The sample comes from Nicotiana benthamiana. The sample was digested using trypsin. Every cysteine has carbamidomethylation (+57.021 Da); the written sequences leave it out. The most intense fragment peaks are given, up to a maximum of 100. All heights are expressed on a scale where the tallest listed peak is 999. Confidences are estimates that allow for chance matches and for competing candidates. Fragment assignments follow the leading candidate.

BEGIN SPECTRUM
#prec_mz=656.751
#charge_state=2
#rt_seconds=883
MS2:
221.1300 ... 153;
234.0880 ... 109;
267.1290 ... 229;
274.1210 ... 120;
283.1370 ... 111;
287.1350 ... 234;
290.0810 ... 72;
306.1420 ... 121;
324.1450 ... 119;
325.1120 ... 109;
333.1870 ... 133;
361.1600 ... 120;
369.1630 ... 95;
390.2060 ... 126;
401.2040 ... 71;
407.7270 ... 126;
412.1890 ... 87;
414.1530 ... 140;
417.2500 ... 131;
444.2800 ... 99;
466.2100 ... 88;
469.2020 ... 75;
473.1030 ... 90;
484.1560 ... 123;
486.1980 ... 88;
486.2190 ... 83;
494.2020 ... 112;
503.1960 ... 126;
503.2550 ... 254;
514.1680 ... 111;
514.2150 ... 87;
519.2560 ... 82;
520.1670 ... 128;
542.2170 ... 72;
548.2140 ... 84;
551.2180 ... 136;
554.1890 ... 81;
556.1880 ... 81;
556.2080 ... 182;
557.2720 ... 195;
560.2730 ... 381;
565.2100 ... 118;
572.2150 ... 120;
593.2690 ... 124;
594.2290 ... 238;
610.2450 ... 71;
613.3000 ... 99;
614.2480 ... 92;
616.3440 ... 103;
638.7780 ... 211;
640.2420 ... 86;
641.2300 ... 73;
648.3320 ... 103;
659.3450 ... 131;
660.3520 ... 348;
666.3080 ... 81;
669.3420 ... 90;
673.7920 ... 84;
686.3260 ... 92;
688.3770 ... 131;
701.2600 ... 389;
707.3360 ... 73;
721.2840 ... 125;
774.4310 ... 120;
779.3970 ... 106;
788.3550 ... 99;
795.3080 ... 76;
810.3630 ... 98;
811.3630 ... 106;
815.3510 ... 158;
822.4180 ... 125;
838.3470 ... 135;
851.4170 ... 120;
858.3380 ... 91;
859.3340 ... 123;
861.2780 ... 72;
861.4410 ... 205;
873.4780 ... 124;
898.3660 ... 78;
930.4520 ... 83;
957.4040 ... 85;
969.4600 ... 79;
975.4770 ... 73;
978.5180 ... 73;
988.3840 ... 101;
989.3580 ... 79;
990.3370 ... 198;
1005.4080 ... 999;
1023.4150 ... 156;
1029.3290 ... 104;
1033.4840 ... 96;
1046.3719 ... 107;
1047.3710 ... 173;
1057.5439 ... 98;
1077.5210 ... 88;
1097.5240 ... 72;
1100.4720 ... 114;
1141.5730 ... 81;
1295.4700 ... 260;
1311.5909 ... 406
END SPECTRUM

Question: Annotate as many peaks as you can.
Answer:
- y2 +TF, 267.1290
- y10, 1023.4150
- b2 +EC, 290.0810
- b5 +PNA, 572.2150
- b6 +E, 701.2600
- b7 +C, 861.2780
- b9 +GA, 989.3580
- b10 +G, 1046.3719
- y3-H2O, 306.1420
- y6-H2O, 594.2290
- y10-H2O, 1005.4080
- b4-NH3, 484.1560
- b10-NH3, 1029.3290
- int GAGT, 287.1350

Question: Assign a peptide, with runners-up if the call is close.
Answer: ECPNAECGAGTF 98%

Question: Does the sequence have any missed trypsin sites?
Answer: No, none.

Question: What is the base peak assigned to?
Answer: m/z 1005.4080 is labelled y10-H2O, which refers to the last 10 residues (PNAECGAGTF), charge 1+ after loss of water.